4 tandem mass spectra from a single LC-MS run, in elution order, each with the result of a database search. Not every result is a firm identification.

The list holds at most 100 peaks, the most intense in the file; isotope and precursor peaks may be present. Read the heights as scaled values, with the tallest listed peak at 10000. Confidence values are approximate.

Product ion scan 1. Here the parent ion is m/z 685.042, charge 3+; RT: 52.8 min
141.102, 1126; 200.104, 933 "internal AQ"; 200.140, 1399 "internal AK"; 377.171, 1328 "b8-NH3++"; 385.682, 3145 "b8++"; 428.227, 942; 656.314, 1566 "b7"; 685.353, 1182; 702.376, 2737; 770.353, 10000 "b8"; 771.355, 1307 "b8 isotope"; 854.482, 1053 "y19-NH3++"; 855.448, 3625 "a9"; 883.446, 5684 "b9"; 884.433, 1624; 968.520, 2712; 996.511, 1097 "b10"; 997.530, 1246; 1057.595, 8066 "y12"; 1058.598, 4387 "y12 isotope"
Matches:
1. DGRGAAQNIIPASTGAAKAVGK: 60%

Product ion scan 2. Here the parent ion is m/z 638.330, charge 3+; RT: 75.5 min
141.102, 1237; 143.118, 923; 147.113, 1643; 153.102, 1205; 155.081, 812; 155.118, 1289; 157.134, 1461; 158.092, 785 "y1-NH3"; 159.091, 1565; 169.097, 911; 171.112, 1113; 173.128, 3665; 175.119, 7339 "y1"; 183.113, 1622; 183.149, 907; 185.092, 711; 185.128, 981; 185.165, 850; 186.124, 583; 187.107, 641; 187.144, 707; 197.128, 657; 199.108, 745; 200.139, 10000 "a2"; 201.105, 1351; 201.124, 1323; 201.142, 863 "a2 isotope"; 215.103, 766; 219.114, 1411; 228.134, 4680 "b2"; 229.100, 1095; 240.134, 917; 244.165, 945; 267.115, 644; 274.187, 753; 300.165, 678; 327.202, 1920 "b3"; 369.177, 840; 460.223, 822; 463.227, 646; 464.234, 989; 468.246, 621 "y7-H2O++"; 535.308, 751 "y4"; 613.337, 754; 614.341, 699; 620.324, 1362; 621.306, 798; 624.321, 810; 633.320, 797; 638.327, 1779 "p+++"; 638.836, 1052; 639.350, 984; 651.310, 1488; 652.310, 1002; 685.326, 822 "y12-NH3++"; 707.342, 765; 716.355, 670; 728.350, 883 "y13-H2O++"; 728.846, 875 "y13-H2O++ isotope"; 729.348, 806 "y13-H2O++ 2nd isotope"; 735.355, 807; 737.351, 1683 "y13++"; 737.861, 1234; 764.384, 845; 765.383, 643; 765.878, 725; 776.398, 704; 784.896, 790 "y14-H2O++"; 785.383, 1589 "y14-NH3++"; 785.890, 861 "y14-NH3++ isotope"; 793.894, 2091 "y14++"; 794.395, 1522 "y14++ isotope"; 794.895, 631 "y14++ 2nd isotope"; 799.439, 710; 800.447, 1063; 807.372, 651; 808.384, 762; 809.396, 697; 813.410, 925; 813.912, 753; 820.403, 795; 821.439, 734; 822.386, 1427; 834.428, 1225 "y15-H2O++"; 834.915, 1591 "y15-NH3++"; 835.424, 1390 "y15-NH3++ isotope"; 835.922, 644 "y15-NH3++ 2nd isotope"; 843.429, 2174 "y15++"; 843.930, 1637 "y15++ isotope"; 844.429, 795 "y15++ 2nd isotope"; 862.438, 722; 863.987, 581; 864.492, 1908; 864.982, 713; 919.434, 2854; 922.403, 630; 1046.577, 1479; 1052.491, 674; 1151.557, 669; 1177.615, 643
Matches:
1. NIVLSGGSTMFRDFGRR: 90%

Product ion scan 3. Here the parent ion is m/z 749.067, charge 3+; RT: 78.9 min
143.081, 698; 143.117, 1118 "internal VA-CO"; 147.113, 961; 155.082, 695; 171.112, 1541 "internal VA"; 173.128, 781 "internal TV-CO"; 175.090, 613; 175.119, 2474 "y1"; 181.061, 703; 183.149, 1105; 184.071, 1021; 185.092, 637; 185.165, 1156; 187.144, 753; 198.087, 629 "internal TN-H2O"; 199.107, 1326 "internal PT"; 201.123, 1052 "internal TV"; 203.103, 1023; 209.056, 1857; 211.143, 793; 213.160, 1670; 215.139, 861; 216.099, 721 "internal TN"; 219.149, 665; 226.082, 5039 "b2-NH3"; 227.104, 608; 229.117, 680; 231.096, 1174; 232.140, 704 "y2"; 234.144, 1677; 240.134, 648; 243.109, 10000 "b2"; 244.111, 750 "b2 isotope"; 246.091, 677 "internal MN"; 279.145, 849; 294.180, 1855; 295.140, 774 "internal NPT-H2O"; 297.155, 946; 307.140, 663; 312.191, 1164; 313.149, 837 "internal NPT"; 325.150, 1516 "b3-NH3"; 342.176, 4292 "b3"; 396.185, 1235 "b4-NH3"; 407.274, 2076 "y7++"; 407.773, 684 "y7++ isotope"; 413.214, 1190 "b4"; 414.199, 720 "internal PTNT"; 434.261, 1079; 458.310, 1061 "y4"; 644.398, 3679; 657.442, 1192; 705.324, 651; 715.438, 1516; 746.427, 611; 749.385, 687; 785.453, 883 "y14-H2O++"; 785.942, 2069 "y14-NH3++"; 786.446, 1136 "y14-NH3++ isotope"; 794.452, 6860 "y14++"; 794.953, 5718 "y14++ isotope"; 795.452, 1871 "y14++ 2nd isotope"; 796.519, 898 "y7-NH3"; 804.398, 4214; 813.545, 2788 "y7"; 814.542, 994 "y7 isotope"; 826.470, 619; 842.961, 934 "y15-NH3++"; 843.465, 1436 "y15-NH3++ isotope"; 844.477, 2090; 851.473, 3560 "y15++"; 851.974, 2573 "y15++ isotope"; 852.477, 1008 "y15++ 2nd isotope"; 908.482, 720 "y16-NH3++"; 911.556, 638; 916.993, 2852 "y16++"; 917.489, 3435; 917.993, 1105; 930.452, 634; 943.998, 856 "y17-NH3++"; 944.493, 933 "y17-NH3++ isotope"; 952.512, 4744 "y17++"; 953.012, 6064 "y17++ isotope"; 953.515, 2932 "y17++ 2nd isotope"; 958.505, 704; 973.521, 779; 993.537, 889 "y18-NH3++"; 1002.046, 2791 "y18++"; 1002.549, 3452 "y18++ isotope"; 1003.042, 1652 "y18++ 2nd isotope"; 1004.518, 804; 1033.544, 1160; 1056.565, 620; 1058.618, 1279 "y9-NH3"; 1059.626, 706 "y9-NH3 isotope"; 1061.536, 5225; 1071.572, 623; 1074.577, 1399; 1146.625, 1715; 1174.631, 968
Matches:
1. NQVAMNPTNTVFDAKRLIGR: 99%
Looks chimeric with: VFSRQADLSGITEEAPLTVSK, charge 3, m/z 750.07; its peaks: 147.113 -> y1; 234.144 -> y2; 434.261 -> y4; 644.398 -> y6; 715.438 -> y7; 804.398 -> b7; 844.477 -> y8; 917.489 -> b8; 973.521 -> y9; 1004.518 -> b9; 1061.536 -> b10

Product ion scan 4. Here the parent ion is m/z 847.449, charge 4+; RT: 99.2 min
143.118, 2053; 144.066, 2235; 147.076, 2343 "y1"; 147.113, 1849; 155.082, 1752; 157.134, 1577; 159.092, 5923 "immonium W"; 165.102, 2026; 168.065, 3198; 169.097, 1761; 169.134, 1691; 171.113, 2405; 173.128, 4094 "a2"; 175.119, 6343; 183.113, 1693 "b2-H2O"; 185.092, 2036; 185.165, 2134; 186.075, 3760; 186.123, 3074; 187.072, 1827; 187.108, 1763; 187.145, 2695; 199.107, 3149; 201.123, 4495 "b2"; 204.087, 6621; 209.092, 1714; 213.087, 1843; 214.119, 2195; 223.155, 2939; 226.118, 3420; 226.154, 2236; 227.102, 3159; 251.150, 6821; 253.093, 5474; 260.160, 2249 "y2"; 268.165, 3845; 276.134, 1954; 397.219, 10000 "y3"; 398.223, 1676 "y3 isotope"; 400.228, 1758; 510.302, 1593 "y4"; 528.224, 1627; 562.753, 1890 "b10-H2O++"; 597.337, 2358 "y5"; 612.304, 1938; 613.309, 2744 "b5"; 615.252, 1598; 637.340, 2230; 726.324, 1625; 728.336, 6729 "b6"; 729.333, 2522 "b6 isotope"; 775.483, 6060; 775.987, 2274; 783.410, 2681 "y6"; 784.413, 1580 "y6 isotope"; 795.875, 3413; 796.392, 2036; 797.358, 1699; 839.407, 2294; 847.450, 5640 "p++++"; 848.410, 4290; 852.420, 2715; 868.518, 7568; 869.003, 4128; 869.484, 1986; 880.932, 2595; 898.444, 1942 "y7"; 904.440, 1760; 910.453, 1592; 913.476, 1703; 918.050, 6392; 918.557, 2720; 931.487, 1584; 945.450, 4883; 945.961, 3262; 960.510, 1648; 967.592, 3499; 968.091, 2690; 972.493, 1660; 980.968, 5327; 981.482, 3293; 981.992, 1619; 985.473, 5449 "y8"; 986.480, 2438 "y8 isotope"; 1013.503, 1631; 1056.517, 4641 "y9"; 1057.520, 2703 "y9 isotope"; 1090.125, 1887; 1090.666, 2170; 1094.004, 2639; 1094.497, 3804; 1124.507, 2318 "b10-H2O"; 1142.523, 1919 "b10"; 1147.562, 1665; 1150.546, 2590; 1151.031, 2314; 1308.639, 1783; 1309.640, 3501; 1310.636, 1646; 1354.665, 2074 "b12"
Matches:
1. LSFQHDPETSVLILRKPGVNVASDWSIHLQ: 99%

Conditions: The sample derives from Equus caballus. enzyme=trypsin. Fragmented using HCD.